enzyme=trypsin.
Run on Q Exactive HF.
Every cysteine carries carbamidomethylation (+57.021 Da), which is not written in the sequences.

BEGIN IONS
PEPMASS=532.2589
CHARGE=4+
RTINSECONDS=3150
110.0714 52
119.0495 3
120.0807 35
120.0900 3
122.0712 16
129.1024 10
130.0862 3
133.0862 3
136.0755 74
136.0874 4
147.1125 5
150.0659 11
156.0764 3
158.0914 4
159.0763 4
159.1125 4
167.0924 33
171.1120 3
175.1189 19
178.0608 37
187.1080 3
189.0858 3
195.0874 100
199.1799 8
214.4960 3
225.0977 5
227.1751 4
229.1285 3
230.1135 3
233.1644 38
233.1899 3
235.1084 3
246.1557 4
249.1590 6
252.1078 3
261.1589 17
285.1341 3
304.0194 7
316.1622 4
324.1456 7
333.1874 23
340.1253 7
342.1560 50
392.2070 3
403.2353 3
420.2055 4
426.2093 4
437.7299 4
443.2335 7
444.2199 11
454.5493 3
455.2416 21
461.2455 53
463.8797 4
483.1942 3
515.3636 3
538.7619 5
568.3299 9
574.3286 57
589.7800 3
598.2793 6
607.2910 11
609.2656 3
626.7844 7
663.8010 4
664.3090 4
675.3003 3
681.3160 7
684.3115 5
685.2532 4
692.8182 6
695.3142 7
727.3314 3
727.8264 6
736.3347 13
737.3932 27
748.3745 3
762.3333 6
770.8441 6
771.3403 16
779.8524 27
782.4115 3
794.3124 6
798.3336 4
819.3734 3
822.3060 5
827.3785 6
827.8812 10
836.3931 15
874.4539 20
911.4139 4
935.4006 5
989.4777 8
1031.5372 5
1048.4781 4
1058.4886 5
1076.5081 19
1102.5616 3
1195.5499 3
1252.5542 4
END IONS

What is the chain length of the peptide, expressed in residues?
The peptide has 19 residues.

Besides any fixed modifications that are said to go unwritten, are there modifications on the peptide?
No, there is none to report.

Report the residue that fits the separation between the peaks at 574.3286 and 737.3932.
Observed 163.0646, residue mass 163.0633, matched to tyrosine (Y).

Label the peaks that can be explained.
175.12: y1 +R, 246.16: y2 +A, 333.19: y3 +S, 461.25: y4 +Q, 574.33: y5 +L, 737.39: y6 +Y, 874.45: y7 +H, 437.73: y7++, 989.48: y8 +D, 1076.51: y9 +S, 538.76: y9++, 607.29: y10++ +H, 664.31: y11++ +N, 692.82: y12++ +G, 736.33: y13++ +S, 779.85: y14++ +S, 836.39: y15++ +L, 195.09: b2 +GH, 342.16: b3 +F, 455.24: b4 +L, 626.78: b12++, 695.31: b13++ +H, 463.88: b13+++, 158.09: y1-NH3, 229.13: y2-NH3, 316.16: y3-NH3, 443.23: y4-H2O, 444.22: y4-NH3, 1058.49: y9-H2O, 1195.55: y10-H2O, 598.28: y10-H2O++, 684.31: y12-NH3++, 727.33: y13-H2O++, 727.83: y13-NH3++, 770.84: y14-H2O++, 771.34: y14-NH3++, 827.88: y15-NH3++, 324.15: b3-H2O, 167.09: a2, 159.08: int SA, 199.18: int LL-CO, 225.10: int HS, 227.18: int LL, 233.16: int FL-CO, 252.11: int NH, 261.16: int FL, 285.13: int HF, 340.13: int HSD, 110.07: immonium H, 120.08: immonium F, 136.08: immonium Y

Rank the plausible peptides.
* GHFLLSSGNHSDHYLQSAR: 0.99